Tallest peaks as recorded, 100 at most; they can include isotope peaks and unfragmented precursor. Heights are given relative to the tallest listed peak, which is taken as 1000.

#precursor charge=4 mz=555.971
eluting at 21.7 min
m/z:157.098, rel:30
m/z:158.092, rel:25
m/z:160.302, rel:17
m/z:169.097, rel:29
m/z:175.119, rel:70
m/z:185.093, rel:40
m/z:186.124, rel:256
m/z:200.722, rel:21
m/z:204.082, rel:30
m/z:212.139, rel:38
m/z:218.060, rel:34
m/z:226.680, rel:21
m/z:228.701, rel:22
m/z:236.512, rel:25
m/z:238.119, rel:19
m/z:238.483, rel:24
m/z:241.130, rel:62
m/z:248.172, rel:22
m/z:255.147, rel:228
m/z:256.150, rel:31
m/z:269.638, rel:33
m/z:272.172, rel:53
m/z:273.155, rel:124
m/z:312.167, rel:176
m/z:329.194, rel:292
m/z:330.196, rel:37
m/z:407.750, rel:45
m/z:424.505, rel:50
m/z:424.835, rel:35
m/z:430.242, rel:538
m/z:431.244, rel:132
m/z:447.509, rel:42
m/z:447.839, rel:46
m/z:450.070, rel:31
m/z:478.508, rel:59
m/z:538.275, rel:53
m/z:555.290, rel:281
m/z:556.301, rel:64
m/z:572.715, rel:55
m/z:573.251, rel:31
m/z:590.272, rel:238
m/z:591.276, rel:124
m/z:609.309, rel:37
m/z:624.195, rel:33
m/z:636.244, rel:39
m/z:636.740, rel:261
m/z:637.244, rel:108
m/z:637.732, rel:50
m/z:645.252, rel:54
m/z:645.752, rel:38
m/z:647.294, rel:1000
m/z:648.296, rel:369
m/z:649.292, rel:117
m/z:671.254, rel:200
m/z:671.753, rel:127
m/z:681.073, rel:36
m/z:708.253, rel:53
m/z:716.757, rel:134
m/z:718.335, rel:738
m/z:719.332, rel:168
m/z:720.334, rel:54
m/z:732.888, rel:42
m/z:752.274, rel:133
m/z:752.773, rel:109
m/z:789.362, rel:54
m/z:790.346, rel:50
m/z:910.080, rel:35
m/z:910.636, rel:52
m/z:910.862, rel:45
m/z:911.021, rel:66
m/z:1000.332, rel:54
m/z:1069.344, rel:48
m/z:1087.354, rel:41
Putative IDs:
#1 GKSPSDC[Carbamidomethyl]C[Carbamidomethyl]HN[Deamidated]QC[Carbamidomethyl]AAGC[Carbamidomethyl]TGPR, strong
#2 GKSPSDC[Carbamidomethyl]C[Carbamidomethyl]HNQ[Deamidated]C[Carbamidomethyl]AAGC[Carbamidomethyl]TGPR, very weak
Too few site-determining ions to place the modification firmly.
Mods: carbamidomethylation on C7, carbamidomethylation on C8, deamidation on N10, carbamidomethylation on C12 and carbamidomethylation on C16 | Calculated mass: 2219.8565 Da | Observed mass: 2219.855 Da
Fragment ions under the best match: {"647.294": "y6", "718.335": "y7", "430.242": "y4", "648.296": "y6+i", "329.194": "y3", "636.740": "b11^2", "186.124": "b2", "590.272": "y5", "255.147": "b3-H2O", "312.167": "y3-NH3", "719.332": "y7+i", "716.757": "b12^2", "752.274": "b13^2", "431.244": "y4+i", "591.276": "y5+i", "273.155": "b3", "752.773": "b13^2+i", "637.244": "b11^2+i", "175.119": "y1", "572.715": "b10^2", "789.362": "y8", "720.334": "y7+2i", "272.172": "y2", "185.093": "int. SP", "330.196": "y3+i", "218.060": "int. GC[Carbamidomethyl]", "256.150": "b3-H2O+i", "573.251": "y5-NH3", "157.098": "int. SP-CO", "169.097": "b2-NH3", "158.092": "y1-NH3"}

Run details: The origin of the sample is Homo sapiens. Conditions of this sample: material: cells; genotype: EGFR Y998A; treatment: EGF; extract: EGFR immunoprecipitate; method: AP-MS, Q Exactive. Protease used: trypsin. Fragmented using HCD.